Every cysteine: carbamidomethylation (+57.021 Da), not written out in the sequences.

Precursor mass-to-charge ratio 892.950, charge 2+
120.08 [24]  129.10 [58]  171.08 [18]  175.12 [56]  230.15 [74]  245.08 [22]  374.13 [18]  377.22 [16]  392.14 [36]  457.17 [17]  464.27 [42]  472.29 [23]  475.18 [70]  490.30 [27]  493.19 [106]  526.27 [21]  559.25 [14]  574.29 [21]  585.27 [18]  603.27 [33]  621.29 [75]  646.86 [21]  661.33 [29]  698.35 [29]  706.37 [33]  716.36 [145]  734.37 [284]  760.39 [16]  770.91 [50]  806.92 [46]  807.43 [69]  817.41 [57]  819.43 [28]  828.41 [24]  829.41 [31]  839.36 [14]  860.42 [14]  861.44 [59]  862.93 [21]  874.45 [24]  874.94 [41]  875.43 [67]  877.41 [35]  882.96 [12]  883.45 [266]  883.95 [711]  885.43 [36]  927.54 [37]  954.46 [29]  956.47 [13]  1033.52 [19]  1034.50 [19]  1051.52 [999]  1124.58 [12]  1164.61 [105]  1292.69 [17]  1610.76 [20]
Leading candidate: EDFTKIPHGVSGVQDR
Certainty: 99%
Chemical formula: C77H121N23O26
Monoisotopic mass: 1783.8853 Da
Intensity explained: 74%
Protein's organism: Homo sapiens
Order not fixed by the main ion series: E1-D2, P7-H8, G12-D15
Fragment annotation: 1051.52 [y10]; 883.95 [precursor-H2O^2]; 734.37 [b6]; 716.36 [b6-H2O]; 493.19 [b4]; 1164.61 [y11]; 621.29 [b5]; 230.15 [internal TK]; 475.18 [b4-H2O]; 817.41 [y8]; 175.12 [y1]; 770.91 [y14^2]; 392.14 [b3]; 603.27 [b5-H2O]; 706.37 [a6]; 661.33 [y6]; 819.43 [y15-H2O^2]; 490.30 [internal FTKI]; 120.08 [F immonium]; 245.08 [b2]; 646.86 [y12^2]; 574.29 [y5]; 1610.76 [b15]; 1034.50 [y10-NH3]; 1033.52 [y10-H2O]; 374.13 [b3-H2O]; 760.39 [y7]; 377.22 [internal FTK]; 1124.58 [b10]

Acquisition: Source organism: Homo sapiens. Protease used: trypsin. Frag. method: HCD.